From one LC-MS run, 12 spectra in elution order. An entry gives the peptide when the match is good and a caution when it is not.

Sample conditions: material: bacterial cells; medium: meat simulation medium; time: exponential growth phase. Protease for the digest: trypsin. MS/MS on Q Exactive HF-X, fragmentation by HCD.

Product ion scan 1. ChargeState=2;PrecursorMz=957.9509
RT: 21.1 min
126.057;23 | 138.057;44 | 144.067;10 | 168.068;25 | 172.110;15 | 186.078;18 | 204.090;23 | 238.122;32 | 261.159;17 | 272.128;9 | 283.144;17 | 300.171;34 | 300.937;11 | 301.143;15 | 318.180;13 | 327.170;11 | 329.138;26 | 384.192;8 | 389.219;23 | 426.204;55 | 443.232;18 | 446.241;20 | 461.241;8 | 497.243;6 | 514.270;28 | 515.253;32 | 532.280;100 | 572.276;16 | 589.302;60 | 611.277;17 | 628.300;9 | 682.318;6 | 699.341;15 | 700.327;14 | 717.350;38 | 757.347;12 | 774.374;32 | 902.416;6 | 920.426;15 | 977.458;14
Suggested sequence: unknown

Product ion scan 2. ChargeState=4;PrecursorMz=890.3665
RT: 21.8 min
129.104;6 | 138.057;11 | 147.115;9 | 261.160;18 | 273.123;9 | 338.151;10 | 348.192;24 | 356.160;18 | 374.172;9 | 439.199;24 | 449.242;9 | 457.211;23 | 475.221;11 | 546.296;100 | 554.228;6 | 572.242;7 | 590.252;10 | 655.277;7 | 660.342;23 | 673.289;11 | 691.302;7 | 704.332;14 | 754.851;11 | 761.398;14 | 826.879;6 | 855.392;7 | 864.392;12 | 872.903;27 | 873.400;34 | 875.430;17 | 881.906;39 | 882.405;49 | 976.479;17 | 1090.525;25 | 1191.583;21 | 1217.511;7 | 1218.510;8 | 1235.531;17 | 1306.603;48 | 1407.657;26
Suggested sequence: no confident match

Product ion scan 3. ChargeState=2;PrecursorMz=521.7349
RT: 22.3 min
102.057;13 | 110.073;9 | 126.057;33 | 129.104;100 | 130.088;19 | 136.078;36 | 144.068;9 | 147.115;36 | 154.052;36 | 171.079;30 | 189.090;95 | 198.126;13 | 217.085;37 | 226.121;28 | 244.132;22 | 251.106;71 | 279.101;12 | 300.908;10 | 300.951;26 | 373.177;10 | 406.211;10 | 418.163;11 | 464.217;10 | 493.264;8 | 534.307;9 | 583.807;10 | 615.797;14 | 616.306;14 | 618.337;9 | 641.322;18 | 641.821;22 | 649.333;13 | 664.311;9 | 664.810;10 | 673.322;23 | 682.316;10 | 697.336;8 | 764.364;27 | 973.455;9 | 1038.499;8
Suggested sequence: none found

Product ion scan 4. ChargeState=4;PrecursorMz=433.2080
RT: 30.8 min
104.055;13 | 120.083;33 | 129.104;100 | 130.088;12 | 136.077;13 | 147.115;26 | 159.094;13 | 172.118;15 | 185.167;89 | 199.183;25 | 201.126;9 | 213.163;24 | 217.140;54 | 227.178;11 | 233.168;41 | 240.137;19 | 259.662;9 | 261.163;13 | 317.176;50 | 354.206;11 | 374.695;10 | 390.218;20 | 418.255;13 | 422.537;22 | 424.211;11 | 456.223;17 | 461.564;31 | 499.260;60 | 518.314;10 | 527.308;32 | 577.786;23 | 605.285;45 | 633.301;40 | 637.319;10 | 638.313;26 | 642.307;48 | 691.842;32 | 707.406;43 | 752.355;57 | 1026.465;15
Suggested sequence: not identified

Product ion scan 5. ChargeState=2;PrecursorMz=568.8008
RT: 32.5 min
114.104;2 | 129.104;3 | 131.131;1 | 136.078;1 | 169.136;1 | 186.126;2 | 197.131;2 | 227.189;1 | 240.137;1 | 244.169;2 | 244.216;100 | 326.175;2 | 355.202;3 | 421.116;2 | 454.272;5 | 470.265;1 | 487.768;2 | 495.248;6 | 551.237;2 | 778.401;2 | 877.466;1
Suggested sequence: LSGM[Oxidation]M[Oxidation]VPKNK (35%)
Peak annotations:
ion	m/z
b3-H2O+	240.137

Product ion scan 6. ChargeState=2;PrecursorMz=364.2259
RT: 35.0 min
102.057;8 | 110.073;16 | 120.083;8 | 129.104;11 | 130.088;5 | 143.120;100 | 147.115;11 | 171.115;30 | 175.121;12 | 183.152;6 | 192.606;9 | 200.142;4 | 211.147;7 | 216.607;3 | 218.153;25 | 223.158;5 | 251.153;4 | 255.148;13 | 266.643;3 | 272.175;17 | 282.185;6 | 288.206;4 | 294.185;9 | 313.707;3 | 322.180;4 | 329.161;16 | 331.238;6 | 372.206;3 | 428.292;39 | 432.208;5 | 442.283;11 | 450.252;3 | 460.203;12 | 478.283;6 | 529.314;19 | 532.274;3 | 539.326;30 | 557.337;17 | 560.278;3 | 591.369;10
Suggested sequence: GLEPLAK (90%)
Mods: none; Elemental formula: C33H58N8O10; Monoisotopic mass: 726.4276 Da; Mass error: +13.3 ppm; Share of listed intensity explained: 61%; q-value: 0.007
Peak annotations:
ion	m/z
a2+	143.120
y4+	428.292
b2+	171.115
y5-H2O+	539.326
y2+	218.153
y5+	557.337
y1+	147.115
y1-H2O+	129.104
E immonium	102.057
int PL	211.147
y3+	331.238
int PL-CO	183.152
int PLA	282.185
y1-NH3+	130.088
y2-H2O+	200.142
Likely also present: GRDMVSGLPR, charge 3, m/z 363.20; its peaks: y1+ 175.121, y2+ 272.175, b3+ 329.161, y4+ 442.283, b4+ 460.203, y5+ 529.314

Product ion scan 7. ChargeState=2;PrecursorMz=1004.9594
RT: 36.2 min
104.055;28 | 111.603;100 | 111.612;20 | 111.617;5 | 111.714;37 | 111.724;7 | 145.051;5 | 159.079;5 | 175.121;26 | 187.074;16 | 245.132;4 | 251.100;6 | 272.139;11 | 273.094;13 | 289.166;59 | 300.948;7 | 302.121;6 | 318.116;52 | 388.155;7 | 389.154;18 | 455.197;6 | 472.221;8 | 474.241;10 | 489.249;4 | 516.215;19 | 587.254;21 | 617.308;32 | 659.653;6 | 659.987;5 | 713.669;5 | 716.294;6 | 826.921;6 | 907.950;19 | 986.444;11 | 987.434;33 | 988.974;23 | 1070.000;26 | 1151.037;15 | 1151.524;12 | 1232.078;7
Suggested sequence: unidentified

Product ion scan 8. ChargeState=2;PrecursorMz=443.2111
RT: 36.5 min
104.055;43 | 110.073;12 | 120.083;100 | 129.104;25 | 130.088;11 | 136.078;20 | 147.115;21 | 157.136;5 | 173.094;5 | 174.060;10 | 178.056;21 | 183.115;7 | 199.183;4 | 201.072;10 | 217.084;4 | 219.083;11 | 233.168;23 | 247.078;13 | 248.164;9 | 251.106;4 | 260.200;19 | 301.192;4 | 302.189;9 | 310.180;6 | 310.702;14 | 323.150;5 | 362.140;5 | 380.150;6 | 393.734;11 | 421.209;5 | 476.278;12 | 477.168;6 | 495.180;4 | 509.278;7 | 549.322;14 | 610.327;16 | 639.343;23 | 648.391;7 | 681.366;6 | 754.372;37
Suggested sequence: MDYSELK (90%)
Mods: none; Elemental formula: C38H60N8O14S; Monoisotopic mass: 884.3950 Da; Mass error: +14.3 ppm; Share of listed intensity explained: 43%; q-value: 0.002
Peak annotations:
ion	m/z
M immonium	104.055
y6+	754.372
y1-H2O+	129.104
y5+	639.343
y1+	147.115
Y immonium	136.078
y2+	260.200
b2+	247.078
y4+	476.278
a2+	219.083
y1-NH3+	130.088
int YSE	380.150
int YSE-H2O	362.140
int DYSE	495.180

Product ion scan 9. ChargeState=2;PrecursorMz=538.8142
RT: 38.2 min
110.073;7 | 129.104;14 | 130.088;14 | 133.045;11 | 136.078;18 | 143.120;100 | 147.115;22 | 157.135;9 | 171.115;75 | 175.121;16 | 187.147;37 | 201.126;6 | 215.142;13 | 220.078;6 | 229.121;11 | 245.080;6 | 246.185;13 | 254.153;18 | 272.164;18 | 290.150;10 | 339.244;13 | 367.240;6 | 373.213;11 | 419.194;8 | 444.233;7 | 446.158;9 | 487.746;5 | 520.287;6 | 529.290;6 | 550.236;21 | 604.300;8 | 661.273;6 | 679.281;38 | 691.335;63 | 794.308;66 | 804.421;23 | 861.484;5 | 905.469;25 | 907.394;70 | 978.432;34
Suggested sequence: no reliable match

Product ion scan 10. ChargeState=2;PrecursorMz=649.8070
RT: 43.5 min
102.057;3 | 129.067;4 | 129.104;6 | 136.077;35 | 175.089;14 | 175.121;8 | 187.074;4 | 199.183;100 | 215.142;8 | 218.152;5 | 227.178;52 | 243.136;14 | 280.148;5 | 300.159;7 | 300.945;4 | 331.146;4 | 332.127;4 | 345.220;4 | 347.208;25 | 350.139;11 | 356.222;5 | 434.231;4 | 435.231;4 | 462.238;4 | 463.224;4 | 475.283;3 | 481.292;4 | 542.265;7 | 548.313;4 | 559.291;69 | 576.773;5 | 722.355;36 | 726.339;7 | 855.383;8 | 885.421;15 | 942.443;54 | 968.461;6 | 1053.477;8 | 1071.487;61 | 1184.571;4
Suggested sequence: unidentified

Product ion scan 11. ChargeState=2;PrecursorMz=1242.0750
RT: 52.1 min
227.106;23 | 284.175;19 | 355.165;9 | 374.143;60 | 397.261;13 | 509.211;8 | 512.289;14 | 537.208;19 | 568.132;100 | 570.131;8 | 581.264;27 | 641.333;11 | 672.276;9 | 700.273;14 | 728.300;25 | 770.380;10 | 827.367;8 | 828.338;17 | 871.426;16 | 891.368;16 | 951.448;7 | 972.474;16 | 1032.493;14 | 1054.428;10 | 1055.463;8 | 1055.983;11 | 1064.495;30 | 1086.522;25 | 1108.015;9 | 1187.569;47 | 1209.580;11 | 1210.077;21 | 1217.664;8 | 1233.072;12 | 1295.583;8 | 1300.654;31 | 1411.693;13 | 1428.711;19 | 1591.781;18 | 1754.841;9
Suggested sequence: unknown

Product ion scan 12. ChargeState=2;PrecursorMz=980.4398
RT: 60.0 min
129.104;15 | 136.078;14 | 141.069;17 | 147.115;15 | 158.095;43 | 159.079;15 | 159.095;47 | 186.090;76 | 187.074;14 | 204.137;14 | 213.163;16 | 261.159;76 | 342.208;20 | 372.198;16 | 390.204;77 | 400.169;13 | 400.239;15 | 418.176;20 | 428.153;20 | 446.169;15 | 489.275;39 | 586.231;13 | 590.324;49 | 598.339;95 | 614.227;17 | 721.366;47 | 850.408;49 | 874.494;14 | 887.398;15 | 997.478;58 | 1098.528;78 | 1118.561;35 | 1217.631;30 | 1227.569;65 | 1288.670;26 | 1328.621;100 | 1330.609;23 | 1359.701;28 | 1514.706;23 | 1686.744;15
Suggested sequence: not identified